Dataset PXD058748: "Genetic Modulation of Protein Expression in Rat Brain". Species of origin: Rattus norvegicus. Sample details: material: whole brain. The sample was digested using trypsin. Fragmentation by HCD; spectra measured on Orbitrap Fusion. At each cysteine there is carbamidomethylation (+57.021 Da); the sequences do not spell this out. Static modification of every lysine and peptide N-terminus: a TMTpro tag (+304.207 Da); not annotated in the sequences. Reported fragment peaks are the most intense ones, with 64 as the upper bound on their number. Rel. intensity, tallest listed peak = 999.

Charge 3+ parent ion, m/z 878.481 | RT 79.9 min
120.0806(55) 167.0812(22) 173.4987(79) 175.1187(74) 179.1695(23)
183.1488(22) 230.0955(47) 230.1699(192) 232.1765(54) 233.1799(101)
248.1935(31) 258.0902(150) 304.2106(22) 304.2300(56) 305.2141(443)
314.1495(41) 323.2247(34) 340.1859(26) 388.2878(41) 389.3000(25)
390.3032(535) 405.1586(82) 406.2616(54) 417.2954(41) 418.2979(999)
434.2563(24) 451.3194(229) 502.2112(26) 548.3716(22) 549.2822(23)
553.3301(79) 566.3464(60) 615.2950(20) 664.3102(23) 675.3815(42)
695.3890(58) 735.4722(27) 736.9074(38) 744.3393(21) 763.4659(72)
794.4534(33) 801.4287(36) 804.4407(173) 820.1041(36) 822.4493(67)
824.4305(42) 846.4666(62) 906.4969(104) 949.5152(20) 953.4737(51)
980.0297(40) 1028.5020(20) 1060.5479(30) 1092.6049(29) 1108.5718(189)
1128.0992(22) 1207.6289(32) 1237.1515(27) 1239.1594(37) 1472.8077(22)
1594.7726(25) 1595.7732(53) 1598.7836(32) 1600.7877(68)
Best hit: IPCFPIESKEEEDK
P(correct): 0.99
Alternatives: none close
PTMs: only the fixed ones; Formula: C99[13C]21H192N20[15N]6O36S; Calculated mass: 2632.4240 Da; Backbone bonds with an ion: 10 of 13; Source protein: Microtubule-associated protein 2 (Map2, P15146); Protein positions: 759-772; Taxon: Rattus norvegicus; Order not fixed by the main ion series: P2-C3, P5-I6, S8-K9
Fragment assignments:
120.0806(55) [Imm-F] 167.0812(22) [?] 173.4987(79) [?] 175.1187(74) [?] 179.1695(23) [?]
183.1488(22) [?] 230.0955(47) [int. PC-CO] 230.1699(192) [?] 232.1765(54) [?] 233.1799(101) [?]
248.1935(31) [?] 258.0902(150) [int. PC] 304.2106(22) [?] 304.2300(56) [?] 305.2141(443) [whole tag]
314.1495(41) [?] 323.2247(34) [?] 340.1859(26) [int. PIE] 388.2878(41) [?] 389.3000(25) [?]
390.3032(535) [a1] 405.1586(82) [int. PCF] 406.2616(54) [?] 417.2954(41) [?] 418.2979(999) [b1]
434.2563(24) [?] 451.3194(229) [y1] 502.2112(26) [int. PCFP] 548.3716(22) [?] 549.2822(23) [?]
553.3301(79) [?] 566.3464(60) [y2] 615.2950(20) [int. PCFPI] 664.3102(23) [?] 675.3815(42) [b3]
695.3890(58) [y3] 735.4722(27) [?] 736.9074(38) [y7++] 744.3393(21) [int. PCFPIE] 763.4659(72) [?]
794.4534(33) [a4] 801.4287(36) [y8++] 804.4407(173) [b4-H2O] 820.1041(36) [?] 822.4493(67) [b4]
824.4305(42) [y4] 846.4666(62) [?] 906.4969(104) [y10++] 949.5152(20) [?] 953.4737(51) [y5]
980.0297(40) [y11++] 1028.5020(20) [?] 1060.5479(30) [?] 1092.6049(29) [?] 1108.5718(189) [y13++]
1128.0992(22) [?] 1207.6289(32) [?] 1237.1515(27) [?] 1239.1594(37) [?] 1472.8077(22) [y7]
1594.7726(25) [?] 1595.7732(53) [?] 1598.7836(32) [?] 1600.7877(68) [?]